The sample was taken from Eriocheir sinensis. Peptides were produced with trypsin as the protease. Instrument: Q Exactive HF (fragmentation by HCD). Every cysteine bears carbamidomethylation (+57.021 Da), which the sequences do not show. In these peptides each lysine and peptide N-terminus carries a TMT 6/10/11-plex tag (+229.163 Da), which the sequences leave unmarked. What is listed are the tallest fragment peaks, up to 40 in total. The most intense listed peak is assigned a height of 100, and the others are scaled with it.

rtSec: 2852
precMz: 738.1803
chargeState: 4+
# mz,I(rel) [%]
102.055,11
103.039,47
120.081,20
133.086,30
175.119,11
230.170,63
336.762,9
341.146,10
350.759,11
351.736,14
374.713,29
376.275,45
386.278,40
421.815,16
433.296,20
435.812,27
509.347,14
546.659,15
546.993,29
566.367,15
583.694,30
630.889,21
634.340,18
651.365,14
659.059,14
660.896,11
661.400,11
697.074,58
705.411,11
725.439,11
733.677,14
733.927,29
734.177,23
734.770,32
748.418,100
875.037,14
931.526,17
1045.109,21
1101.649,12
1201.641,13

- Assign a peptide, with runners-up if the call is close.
  KIAVFNEMKPENIPW[Dioxidation]GK
Confidence: 0.90

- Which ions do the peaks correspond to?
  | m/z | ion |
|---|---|
| 748.42 | y(4) |
| 230.17 | intact tag |
| 697.07 | b(12) 3+ |
| 376.28 | y(1) |
| 386.28 | b(3) 2+ |
| 734.77 | b(13) 3+ |
| 583.69 | b(9) 3+ |
| 374.71 | y(4) 2+ |
| 733.93 | precursor-NH3 4+ |
| 435.81 | b(4) 2+ |
| 734.18 | precursor-NH3 4+ isotope |
| 1045.11 | b(12) 2+ |
| 630.89 | b(7) 2+ |
| 120.08 | immonium F |
| 433.30 | y(2) |
| 634.34 | y(3)-NH3 |
| 566.37 | b(6) 2+ |
| 875.04 | b(9) 2+ |
| 509.35 | b(5) 2+ |
| 659.06 | b(11) 3+ |
| 733.68 | precursor-H2O 4+ |
| 651.37 | y(3) |
| 1201.64 | y(8) |
| 1101.65 | b(13) 2+ |
| 102.06 | immonium E |
| 350.76 | b(2) 2+ |
| 341.15 | int. PEN |

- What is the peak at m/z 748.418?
  The ion observed at m/z 748.418 is y(4). It represents the last 4 residues (PWGK), charge 1+.

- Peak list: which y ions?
  y1, y2, y3, y4 and y8.

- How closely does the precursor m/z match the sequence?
  -1.6 ppm, based on a calculated m/z of 738.1815.

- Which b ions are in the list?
  b2, b3, b4, b5, b6, b7, b9, b11, b12 and b13.